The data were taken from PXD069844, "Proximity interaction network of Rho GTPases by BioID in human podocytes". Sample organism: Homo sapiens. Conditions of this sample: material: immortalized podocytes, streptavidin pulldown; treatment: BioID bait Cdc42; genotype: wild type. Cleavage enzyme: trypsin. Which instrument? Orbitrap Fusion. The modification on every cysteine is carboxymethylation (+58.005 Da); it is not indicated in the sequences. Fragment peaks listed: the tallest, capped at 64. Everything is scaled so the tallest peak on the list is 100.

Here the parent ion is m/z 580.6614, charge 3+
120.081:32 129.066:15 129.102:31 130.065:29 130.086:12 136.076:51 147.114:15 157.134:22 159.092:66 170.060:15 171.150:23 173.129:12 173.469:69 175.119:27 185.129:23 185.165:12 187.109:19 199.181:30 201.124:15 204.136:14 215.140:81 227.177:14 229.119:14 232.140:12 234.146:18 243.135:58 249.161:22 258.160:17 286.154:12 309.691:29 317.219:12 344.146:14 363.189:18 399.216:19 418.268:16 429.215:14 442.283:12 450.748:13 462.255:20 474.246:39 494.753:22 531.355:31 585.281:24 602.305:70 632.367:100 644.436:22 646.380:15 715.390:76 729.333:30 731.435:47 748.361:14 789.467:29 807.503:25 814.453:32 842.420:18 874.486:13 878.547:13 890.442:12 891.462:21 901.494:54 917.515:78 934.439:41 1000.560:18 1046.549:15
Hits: {"RKDFVSEAYLITLGK": "50%", "RKDFVSEAYLLTLGK": "50%"}
Leucine and isoleucine cannot be told apart here.
Peak labels under the best match:
120.081 32 F immonium
129.066 15 unknown
129.102 31 y1-H2O
130.065 29 unknown
130.086 12 y1-NH3
136.076 51 Y immonium
147.114 15 y1
157.134 22 unknown
159.092 66 unknown
170.060 15 unknown
171.150 23 unknown
173.129 12 unknown
173.469 69 unknown
175.119 27 unknown
185.129 23 unknown
185.165 12 unknown
187.109 19 y2-NH3
199.181 30 unknown
201.124 15 y4-NH3^2
204.136 14 y2
215.140 81 unknown
227.177 14 unknown
229.119 14 unknown
232.140 12 unknown
234.146 18 unknown
243.135 58 unknown
249.161 22 unknown
258.160 17 unknown
286.154 12 unknown
309.691 29 unknown
317.219 12 y3
344.146 14 unknown
363.189 18 unknown
399.216 19 unknown
418.268 16 y4
429.215 14 unknown
442.283 12 unknown
450.748 13 unknown
462.255 20 unknown
474.246 39 unknown
494.753 22 unknown
531.355 31 y5
585.281 24 unknown
602.305 70 unknown
632.367 100 unknown
644.436 22 y6
646.380 15 unknown
715.390 76 b6-H2O
729.333 30 unknown
731.435 47 unknown
748.361 14 unknown
789.467 29 unknown
807.503 25 y7
814.453 32 unknown
842.420 18 unknown
874.486 13 unknown
878.547 13 y8
890.442 12 unknown
891.462 21 unknown
901.494 54 unknown
917.515 78 unknown
934.439 41 unknown
1000.560 18 unknown
1046.549 15 unknown